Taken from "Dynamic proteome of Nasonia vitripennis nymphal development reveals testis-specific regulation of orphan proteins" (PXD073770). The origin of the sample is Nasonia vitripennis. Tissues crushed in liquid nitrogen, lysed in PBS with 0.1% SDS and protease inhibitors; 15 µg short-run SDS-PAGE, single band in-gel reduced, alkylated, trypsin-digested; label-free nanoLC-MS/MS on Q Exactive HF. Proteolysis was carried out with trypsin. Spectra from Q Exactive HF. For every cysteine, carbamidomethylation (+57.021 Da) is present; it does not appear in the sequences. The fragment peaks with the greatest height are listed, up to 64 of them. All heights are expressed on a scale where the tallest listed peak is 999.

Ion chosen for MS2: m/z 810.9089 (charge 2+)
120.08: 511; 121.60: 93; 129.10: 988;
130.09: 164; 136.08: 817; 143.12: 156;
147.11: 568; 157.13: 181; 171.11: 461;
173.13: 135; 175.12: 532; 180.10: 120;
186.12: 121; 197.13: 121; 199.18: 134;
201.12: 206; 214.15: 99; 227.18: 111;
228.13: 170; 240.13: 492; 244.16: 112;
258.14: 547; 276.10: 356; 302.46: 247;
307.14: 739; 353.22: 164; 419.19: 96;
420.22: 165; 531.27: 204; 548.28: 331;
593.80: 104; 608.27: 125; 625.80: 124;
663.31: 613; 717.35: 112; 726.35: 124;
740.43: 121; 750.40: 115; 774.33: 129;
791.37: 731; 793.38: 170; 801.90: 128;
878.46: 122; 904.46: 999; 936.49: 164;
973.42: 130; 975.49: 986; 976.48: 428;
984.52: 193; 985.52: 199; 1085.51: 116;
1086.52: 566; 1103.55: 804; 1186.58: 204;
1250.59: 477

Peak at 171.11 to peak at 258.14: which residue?
They sit 87.03 apart, and that matches serine (S) (residue mass 87.03).

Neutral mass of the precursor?
1619.803 Da = 2 × (m/z − 1.00728).

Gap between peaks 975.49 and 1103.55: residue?
The residue matching the gap of 128.06 is glutamine (Q), residue mass 128.06.

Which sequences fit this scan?
- VASLM(ox)QALQDQLCK [confident]

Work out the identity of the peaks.
y1-H2O (129.10), y1-NH3 (130.09), a2 (143.12), y1 (147.11), b2 (171.11), internal SL-CO (173.13), internal SL (201.12), b3-H2O (240.13), b3 (258.14), internal M(ox)Q (276.10), y2 (307.14), b4-H2O (353.22), internal ASLM(ox) (419.19), y3 (420.22), y4 (548.28), y10-CH4SO++ (593.80), y10++ (625.80), y5 (663.31), b7 (717.35), y6-NH3 (774.33), y6 (791.37), p-H2O++ (801.90), y7 (904.46), y8 (975.49), y9-NH3 (1086.52), y9 (1103.55), y10-CH4SO (1186.58), y10 (1250.59)